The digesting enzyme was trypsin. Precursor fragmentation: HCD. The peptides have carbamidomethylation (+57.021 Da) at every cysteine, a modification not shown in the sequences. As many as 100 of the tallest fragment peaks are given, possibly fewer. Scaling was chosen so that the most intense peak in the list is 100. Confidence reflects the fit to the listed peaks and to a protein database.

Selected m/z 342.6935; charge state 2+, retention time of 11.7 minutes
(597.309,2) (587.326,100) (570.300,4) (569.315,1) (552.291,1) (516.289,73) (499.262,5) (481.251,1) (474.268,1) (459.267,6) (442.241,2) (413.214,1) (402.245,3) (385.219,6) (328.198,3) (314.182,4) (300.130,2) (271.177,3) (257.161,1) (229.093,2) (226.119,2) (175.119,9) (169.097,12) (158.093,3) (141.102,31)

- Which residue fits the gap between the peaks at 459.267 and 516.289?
  That is a gap of 57.022, so it matches glycine (G) (residue mass 57.021).

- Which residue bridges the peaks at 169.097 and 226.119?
  The distance between the peaks is 57.022, which fits the residue mass of glycine (G), 57.021.

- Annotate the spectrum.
  175.119 y1, 402.245 y4, 459.267 y5, 516.289 y6, 587.326 y7, 169.097 b2, 226.119 b3, 158.093 y1-NH3, 271.177 y2-NH3, 328.198 y3-NH3, 385.219 y4-NH3, 442.241 y5-NH3, 499.262 y6-NH3, 570.300 y7-NH3, 141.102 a2, 229.093 internal GGGG

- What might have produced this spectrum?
  PAGGGGLR
Confidence in the match: 99%

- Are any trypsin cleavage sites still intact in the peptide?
  The peptide contains none.

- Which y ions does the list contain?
  y1, y4, y5, y6 and y7.

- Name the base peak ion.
  The peak at m/z 587.326 is the ion y7, which here means the last 7 residues (AGGGGLR), charge 1+.

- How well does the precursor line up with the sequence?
  From the calculated m/z, 342.6930, an error of +1.4 ppm follows.